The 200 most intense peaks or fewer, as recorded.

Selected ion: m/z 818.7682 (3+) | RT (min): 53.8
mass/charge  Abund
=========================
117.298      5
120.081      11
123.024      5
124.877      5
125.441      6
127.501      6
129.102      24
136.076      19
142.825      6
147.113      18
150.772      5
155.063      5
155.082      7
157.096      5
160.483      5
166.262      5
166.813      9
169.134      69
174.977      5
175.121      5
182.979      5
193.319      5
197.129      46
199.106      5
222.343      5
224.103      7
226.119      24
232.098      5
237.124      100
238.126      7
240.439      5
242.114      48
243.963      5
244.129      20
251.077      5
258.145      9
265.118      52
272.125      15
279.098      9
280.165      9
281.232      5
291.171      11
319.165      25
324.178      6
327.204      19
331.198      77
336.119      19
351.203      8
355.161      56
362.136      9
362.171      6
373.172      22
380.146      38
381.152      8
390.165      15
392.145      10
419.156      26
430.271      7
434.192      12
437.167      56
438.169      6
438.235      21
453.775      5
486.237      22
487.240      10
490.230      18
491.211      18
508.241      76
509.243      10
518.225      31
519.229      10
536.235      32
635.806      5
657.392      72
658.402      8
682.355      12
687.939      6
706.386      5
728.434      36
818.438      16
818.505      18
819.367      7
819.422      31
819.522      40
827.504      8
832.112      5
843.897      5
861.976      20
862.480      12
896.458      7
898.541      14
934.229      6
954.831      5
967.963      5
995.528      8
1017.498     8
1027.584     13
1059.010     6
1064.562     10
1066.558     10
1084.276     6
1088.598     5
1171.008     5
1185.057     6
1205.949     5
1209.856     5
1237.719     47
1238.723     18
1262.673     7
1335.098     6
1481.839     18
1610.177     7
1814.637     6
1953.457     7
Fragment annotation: 147.113 -> y1, 331.198 -> y3, 657.392 -> y6, 728.434 -> y7, 827.504 -> y8, 898.541 -> y9, 1027.584 -> y10, 1237.719 -> y12, 1481.839 -> y14, 861.976 -> y17++, 265.118 -> b2, 380.146 -> b3, 437.167 -> b4, 536.235 -> b5, 129.102 -> y1-H2O, 157.096 -> y3-H2O++, 362.136 -> b3-H2O, 419.156 -> b4-H2O, 518.225 -> b5-H2O, 237.124 -> a2, 508.241 -> a5, 155.082 -> int(PG), 169.134 -> int(VP-CO), 197.129 -> int(VP), 199.106 -> int(PT), 224.103 -> int(PGS-H2O), 242.114 -> int(PGS), 272.125 -> int(DGV), 279.098 -> int(YD), 327.204 -> int(PTK), 336.119 -> int(YDG), 351.203 -> int(PVPG), 438.235 -> int(PVPGS), 486.237 -> int(PGSPF), 120.081 -> F immonium, 136.076 -> Y immonium, 238.126 -> a2 13C, 381.152 -> b3 13C, 438.169 -> b4 13C, 487.240 -> int(PGSPF) 13C, 509.243 -> a5 13C, 519.229 -> b5-H2O 13C, 862.480 -> y17++ 13C, 1238.723 -> y12 13C
Assignment: TYDGVPVPGSPFPLEAVAPTKPSK, 99%
Modified residues: none
Formula: C114H176N26O34
Calculated monoisotopic mass: 2453.2842 Da
Error: -0.6 ppm
Source protein: Filamin-A (FLNA, P21333)
Protein positions: 1046-1069
Species: Homo sapiens
Stretches of unproven order: T1-Y2, P6-V7, P8-S10, P11-F12, P13-L14, P19-K21, P22-S23

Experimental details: This sample is of Homo sapiens origin. Recorded for this sample: clinical group: histologically normal; time: adult; material: monocytes; extract: basic reversed-phase peptide fractionation; method: basic reversed-phase fractionation, LTQ Orbitrap Velos; fraction: 15. The spectra were recorded with HCD fragmentation.